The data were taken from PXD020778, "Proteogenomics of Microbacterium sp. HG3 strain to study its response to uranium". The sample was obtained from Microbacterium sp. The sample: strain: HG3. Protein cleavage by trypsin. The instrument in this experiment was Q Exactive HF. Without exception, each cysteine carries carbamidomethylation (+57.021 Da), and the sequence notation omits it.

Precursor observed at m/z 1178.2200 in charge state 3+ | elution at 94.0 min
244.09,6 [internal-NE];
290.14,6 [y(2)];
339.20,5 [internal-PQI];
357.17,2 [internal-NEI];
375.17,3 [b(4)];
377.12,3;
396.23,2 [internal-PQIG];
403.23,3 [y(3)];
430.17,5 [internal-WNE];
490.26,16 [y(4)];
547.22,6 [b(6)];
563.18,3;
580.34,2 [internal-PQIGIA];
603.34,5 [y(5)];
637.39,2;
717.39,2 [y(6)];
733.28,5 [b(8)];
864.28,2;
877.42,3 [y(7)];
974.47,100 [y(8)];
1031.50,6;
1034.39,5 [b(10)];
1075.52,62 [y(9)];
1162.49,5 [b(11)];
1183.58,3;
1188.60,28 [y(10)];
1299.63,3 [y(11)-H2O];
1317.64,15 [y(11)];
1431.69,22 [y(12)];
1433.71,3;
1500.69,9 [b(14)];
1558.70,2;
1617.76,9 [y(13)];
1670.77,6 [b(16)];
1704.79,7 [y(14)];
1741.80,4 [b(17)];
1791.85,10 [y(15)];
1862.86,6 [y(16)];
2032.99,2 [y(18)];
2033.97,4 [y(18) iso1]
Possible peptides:
  AVGM[Oxidation]GDADWDKPQIGIASSWNEITPCNLSLDR - 0.99
Theoretical neutral mass: 3531.6399 Da | Error: -0.5 ppm | Explained intensity: 94% | Bond coverage: 21 of 31 | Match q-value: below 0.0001 | From protein: Dihydroxy-acid dehydratase (ilvD, A0ACD4B1S8) | Position in protein: 36-67 | Neutral mass: 3531.638 Da